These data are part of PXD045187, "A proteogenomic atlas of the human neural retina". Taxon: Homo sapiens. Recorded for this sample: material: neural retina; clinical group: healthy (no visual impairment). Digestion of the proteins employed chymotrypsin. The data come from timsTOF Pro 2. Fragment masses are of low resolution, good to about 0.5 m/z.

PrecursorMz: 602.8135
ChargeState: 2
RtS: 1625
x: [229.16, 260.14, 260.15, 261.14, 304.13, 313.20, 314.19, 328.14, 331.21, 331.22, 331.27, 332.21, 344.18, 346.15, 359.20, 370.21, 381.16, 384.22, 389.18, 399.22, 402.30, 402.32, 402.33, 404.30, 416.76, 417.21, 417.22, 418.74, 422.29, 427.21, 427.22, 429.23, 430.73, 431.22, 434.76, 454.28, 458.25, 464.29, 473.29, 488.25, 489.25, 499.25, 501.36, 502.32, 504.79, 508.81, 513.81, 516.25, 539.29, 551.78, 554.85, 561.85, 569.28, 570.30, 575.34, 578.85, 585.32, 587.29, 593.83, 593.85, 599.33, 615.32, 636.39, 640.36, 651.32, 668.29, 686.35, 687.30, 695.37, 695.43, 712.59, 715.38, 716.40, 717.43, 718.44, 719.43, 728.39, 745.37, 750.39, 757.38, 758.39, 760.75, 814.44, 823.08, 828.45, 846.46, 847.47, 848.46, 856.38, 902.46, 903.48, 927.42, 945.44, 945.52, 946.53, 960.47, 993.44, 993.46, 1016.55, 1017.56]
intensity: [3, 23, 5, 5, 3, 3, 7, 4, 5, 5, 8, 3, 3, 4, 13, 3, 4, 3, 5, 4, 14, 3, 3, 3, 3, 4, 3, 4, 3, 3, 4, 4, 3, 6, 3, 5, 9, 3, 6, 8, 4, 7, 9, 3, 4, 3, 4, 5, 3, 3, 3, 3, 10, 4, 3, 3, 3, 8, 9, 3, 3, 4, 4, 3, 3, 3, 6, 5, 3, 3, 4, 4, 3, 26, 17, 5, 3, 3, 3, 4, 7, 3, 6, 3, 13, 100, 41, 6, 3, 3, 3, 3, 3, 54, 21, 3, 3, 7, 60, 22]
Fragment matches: y3+ +AKL (331.27) | y4+ +A (402.30) | y5+ +V (501.36) | y7+ +DT (717.43) | y8+ +E (846.46) | y9+ +V (945.52) | y10+ +A (1016.55) | b4+ (359.20) | b5+ +E (488.25) | b10+ (945.44) | y3-H2O+ (313.20) | y3-NH3+ (314.19) | y8-H2O+ (828.45) | b7-H2O+ (686.35) | b9-H2O+ (856.38) | b10-H2O+ (927.42) | b3+ or y2+ (260.14) | prec-H2O++ (593.83) | y5+ M+1 (502.32) | y8+ M+1 (847.47) | y9+ M+1 (946.53) | y10+ M+1 (1017.56)
Leading candidate: GMAVEDTVAAKL [99%]
Modifications: none | Chemical formula: C51H89N13O18S | Calculated monoisotopic mass: 1203.6169 Da | Mass error: -3.7 ppm | Matched intensity: 59% | Backbone bonds with an ion: 8 of 11 | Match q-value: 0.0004 | Protein match: Ketimine reductase mu-crystallin (CRYM, Q14894) | Observed mass: 1203.612 Da | Order taken from the database: G1-M2, D6-T7, K11-L12